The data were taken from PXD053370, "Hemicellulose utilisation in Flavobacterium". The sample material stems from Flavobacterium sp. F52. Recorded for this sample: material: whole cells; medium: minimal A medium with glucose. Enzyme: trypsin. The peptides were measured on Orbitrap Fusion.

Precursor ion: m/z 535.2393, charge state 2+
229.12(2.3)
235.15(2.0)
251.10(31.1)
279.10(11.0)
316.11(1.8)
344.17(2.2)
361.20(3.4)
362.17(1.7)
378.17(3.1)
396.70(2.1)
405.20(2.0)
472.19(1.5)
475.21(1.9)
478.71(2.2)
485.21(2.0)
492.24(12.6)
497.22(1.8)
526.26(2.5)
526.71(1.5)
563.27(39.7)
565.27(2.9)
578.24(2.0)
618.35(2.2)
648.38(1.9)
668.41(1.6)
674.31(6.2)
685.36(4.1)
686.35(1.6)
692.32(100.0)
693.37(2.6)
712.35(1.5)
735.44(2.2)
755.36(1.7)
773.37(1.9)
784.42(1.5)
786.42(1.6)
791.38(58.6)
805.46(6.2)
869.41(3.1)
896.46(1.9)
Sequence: DYVEAMWR (99%)
Mods: none
Precursor error: -5.4 ppm
Matched intensity: 83%
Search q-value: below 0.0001
From protein: GDP-mannose 4,6-dehydratase (gmd, A0AAC9D4G5)
Fragment assignments:
int VE	229.12
a2+	251.10
b2+	279.10
y2-NH3+	344.17
y2+	361.20
b3+	378.17
y3-NH3+	475.21
y3+	492.24
y4+	563.27
b5+	578.24
y5-H2O+	674.31
y5+	692.32
y6-H2O+	773.37
y6+	791.38